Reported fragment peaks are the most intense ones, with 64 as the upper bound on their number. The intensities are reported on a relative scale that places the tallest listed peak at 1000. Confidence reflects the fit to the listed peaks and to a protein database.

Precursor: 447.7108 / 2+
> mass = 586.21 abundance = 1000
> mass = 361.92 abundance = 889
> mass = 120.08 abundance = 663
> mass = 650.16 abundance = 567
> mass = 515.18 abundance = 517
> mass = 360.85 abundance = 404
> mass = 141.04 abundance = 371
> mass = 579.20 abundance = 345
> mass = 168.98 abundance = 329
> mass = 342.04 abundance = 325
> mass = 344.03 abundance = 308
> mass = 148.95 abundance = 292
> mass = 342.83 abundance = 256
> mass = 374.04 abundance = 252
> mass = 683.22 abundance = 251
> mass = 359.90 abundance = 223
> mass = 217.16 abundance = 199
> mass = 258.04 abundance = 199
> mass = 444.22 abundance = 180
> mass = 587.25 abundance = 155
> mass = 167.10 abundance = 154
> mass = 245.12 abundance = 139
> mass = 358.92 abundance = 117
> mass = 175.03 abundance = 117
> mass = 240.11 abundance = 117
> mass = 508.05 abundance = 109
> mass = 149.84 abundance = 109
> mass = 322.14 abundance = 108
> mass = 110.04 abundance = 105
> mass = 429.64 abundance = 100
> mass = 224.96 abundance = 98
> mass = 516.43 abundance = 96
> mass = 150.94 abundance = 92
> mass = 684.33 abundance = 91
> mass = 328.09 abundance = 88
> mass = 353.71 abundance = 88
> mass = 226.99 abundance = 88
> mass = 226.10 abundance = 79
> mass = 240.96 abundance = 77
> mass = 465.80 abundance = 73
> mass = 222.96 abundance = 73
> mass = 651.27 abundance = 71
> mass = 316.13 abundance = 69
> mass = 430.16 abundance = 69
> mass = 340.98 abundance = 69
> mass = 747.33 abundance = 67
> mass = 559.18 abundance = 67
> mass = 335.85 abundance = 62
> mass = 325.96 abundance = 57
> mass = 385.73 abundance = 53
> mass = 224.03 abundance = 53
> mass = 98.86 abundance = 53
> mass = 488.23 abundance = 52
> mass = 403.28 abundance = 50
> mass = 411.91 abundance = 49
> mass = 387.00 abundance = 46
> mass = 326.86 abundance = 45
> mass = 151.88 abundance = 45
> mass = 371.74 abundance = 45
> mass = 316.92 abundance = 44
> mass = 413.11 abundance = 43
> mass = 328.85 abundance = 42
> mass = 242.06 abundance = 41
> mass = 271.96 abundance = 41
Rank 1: FPAAGEM[Oxidation]R, almost certain, 99%
Theoretical neutral mass: 893.4065 Da
Precursor mass error: +0.6 ppm
Cleavages seen: 7 of 7
Precursor neutral mass: 893.407 Da
Peak identities:
> mass = 586.21 abundance = 1000 annotation = n/a
> mass = 361.92 abundance = 889 annotation = n/a
> mass = 120.08 abundance = 663 annotation = n/a
> mass = 650.16 abundance = 567 annotation = y6+
> mass = 515.18 abundance = 517 annotation = n/a
> mass = 360.85 abundance = 404 annotation = n/a
> mass = 141.04 abundance = 371 annotation = n/a
> mass = 579.20 abundance = 345 annotation = y5+
> mass = 168.98 abundance = 329 annotation = n/a
> mass = 342.04 abundance = 325 annotation = n/a
> mass = 344.03 abundance = 308 annotation = n/a
> mass = 148.95 abundance = 292 annotation = n/a
> mass = 342.83 abundance = 256 annotation = n/a
> mass = 374.04 abundance = 252 annotation = y7++
> mass = 683.22 abundance = 251 annotation = n/a
> mass = 359.90 abundance = 223 annotation = n/a
> mass = 217.16 abundance = 199 annotation = a2+
> mass = 258.04 abundance = 199 annotation = n/a
> mass = 444.22 abundance = 180 annotation = b5+
> mass = 587.25 abundance = 155 annotation = n/a
> mass = 167.10 abundance = 154 annotation = n/a
> mass = 245.12 abundance = 139 annotation = b2+
> mass = 358.92 abundance = 117 annotation = n/a
> mass = 175.03 abundance = 117 annotation = y1+
> mass = 240.11 abundance = 117 annotation = n/a
> mass = 508.05 abundance = 109 annotation = y4+
> mass = 149.84 abundance = 109 annotation = n/a
> mass = 322.14 abundance = 108 annotation = y2+
> mass = 110.04 abundance = 105 annotation = n/a
> mass = 429.64 abundance = 100 annotation = n/a
> mass = 224.96 abundance = 98 annotation = n/a
> mass = 516.43 abundance = 96 annotation = n/a
> mass = 150.94 abundance = 92 annotation = n/a
> mass = 684.33 abundance = 91 annotation = n/a
> mass = 328.09 abundance = 88 annotation = n/a
> mass = 353.71 abundance = 88 annotation = n/a
> mass = 226.99 abundance = 88 annotation = b2-H2O+
> mass = 226.10 abundance = 79 annotation = n/a
> mass = 240.96 abundance = 77 annotation = n/a
> mass = 465.80 abundance = 73 annotation = n/a
> mass = 222.96 abundance = 73 annotation = n/a
> mass = 651.27 abundance = 71 annotation = y6+ 13C
> mass = 316.13 abundance = 69 annotation = b3+
> mass = 430.16 abundance = 69 annotation = n/a
> mass = 340.98 abundance = 69 annotation = n/a
> mass = 747.33 abundance = 67 annotation = y7+
> mass = 559.18 abundance = 67 annotation = n/a
> mass = 335.85 abundance = 62 annotation = n/a
> mass = 325.96 abundance = 57 annotation = n/a
> mass = 385.73 abundance = 53 annotation = n/a
> mass = 224.03 abundance = 53 annotation = n/a
> mass = 98.86 abundance = 53 annotation = n/a
> mass = 488.23 abundance = 52 annotation = n/a
> mass = 403.28 abundance = 50 annotation = n/a
> mass = 411.91 abundance = 49 annotation = n/a
> mass = 387.00 abundance = 46 annotation = n/a
> mass = 326.86 abundance = 45 annotation = n/a
> mass = 151.88 abundance = 45 annotation = n/a
> mass = 371.74 abundance = 45 annotation = n/a
> mass = 316.92 abundance = 44 annotation = n/a
> mass = 413.11 abundance = 43 annotation = n/a
> mass = 328.85 abundance = 42 annotation = n/a
> mass = 242.06 abundance = 41 annotation = n/a
> mass = 271.96 abundance = 41 annotation = n/a

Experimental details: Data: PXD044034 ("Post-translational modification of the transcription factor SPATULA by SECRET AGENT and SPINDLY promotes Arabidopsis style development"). Source species: Arabidopsis thaliana. The sample: material: inflorescence. Protease for the digest: trypsin. Spectra from Orbitrap Fusion, fragmentation method HCD. Fragments were measured at unit resolution, so match them within 0.5 m/z.